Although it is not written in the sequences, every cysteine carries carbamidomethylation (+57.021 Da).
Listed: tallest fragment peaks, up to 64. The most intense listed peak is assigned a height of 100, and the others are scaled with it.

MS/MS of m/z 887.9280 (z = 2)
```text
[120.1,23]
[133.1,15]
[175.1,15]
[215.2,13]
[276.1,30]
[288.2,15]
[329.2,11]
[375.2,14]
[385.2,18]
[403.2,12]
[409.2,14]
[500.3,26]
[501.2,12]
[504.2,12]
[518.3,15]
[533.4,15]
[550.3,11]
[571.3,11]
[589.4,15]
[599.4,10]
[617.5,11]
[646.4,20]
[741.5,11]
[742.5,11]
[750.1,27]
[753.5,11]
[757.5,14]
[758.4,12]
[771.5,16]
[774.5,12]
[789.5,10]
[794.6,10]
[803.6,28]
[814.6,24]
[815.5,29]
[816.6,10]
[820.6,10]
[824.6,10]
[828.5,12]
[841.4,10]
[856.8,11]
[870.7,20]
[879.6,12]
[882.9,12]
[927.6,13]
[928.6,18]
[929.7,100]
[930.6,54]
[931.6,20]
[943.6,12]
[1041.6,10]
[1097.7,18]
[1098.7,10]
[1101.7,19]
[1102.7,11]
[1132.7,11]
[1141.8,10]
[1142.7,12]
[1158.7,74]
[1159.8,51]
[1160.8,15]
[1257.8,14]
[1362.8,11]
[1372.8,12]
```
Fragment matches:
- 175.1: y1 +R
- 288.2: y2 +L
- 533.4: y4 +NM
- 646.4: y5 +L
- 929.7: y8 +PSV
- 1101.7: y10 +GD
- 1158.7: y11 +G
- 1257.8: y12 +V
- 1372.8: y13 +D
- 403.2: b3 +ELC
- 518.3: b4 +D
- 943.6: b9
- 815.5: y7-NH3
- 385.2: b3-H2O
- 500.3: b4-H2O
- 599.4: b5-H2O
- 828.5: b8-H2O
- 215.2: a2
- 375.2: a3
- 589.4: a5
- 814.6: y7-H2O or y15-H2O(2+)
- 816.6: y7-NH3+i
- 930.6: y8+i
- 1102.7: y10+i
- 1159.8: y11+i
Candidate peptides:
1. ELCDVGGDPSVLNMLR, near certain, 99%
Modified residues: only the fixed ones; Theoretical neutral mass: 1773.8390 Da; Precursor error: +1.4 ppm; From protein: DnaJ C terminal region domain-containing protein (TGME49_253650, S8GIX3); Protein positions: 337-352; Neutral mass: 1773.841 Da; Stretches of unproven order: E1-C3, G7-D8, S10-V11, N13-M14

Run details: Biological source: Toxoplasma gondii. Digestion was done with trypsin. Acquired on Orbitrap Eclipse. Fragments were measured at unit resolution, so match them within 0.5 m/z.